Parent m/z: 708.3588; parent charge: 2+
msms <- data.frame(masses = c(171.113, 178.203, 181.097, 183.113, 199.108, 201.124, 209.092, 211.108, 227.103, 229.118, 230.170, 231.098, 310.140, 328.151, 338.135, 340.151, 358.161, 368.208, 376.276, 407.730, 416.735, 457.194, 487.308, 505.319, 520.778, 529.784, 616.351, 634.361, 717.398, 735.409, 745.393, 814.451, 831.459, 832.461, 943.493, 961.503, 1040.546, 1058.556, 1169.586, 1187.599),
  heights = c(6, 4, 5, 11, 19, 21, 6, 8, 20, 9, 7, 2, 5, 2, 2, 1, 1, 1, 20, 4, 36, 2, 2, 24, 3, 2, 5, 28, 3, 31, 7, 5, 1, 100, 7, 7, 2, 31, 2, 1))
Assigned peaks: y1 376.276; y2 505.319; y3 634.361; y4 735.409; y5 832.461; y5++ 416.735; y6 961.503; y7 1058.556; y7++ 529.784; y8 1187.599; b2 229.118; b3 358.161; y2-H2O 487.308; y3-H2O 616.351; y4-H2O 717.398; y5-H2O 814.451; y5-H2O++ 407.730; y6-H2O 943.493; y7-H2O 1040.546; y7-H2O++ 520.778; y8-H2O 1169.586; b2-H2O 211.108; b3-H2O 340.151; a2 201.124; internal-PT-CO 171.113; internal-PT-H2O 181.097; internal-PT 199.108; internal-EP-H2O 209.092; internal-EP 227.103; internal-TE 231.098; internal-EPT-H2O 310.140; internal-EPT 328.151; internal-EPTE 457.194; whole tag 230.170
Rank 1: EVEPEPTEEK(tmt), probability 99%
PTMs: a TMT 6/10/11-plex tag on K10
Elemental formula: C58[13C]4H99N12[15N]O24
Calculated mass: 1414.7030 Da
Precursor mass error: +0.0 ppm
Share of listed intensity explained: 94%
From protein: Eukaryotic translation initiation factor 2 subunit 2 (Eif2s2, Q99L45)
Location: 43-52
Residues the ladder does not order: E1-V2

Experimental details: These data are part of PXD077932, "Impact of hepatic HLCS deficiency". The sample material stems from Mus musculus. The protein sample was treated with trypsin for digestion. Note that the data were acquired on Orbitrap Fusion Lumos with HCD fragmentation.